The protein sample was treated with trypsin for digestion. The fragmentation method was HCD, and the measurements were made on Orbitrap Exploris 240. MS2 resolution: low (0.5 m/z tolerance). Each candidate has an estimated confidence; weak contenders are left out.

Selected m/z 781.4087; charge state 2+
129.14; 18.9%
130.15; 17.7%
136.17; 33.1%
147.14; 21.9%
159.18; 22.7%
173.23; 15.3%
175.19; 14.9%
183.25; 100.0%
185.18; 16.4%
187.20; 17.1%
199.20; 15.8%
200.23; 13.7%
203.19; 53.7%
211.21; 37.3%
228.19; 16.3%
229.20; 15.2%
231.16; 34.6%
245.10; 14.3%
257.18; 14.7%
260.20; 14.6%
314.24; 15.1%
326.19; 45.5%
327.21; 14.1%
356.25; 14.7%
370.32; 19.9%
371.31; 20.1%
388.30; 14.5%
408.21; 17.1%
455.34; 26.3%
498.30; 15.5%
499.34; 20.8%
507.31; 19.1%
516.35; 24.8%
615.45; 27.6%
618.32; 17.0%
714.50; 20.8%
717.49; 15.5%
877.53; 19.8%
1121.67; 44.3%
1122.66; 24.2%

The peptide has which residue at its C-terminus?
K, lysine.

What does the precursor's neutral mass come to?
From (m/z − 1.00728) × 2 we get 1560.803 Da.

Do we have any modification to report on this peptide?
No, none.

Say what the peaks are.
129.14 [y1-H2O]; 136.17 [imm Y]; 147.14 [y1]; 203.19 [a2]; 231.16 [b2]; 260.20 [y2]; 370.32 [y3-H2O]; 371.31 [y3-NH3]; 388.30 [y3]; 498.30 [y4-H2O]; 499.34 [y4-NH3]; 516.35 [y4]; 615.45 [y5]; 714.50 [y6]; 877.53 [y7]; 1121.67 [y9]; 1122.66 [y9 isotope]

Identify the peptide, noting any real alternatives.
TEPIDEYVVQQLK, probability 0.99

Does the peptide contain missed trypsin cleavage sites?
Missed cleavages: none.

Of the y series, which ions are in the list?
y1, y2, y3, y4, y5, y6, y7 and y9.

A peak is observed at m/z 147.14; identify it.
m/z 147.14 is identified as y1, representing the last residue (K), charge 1+.

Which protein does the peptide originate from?
Heat shock protein 83 (408928, A0A8U0WQG7), residues 514 to 526 (other genes whose proteins hold it: 1).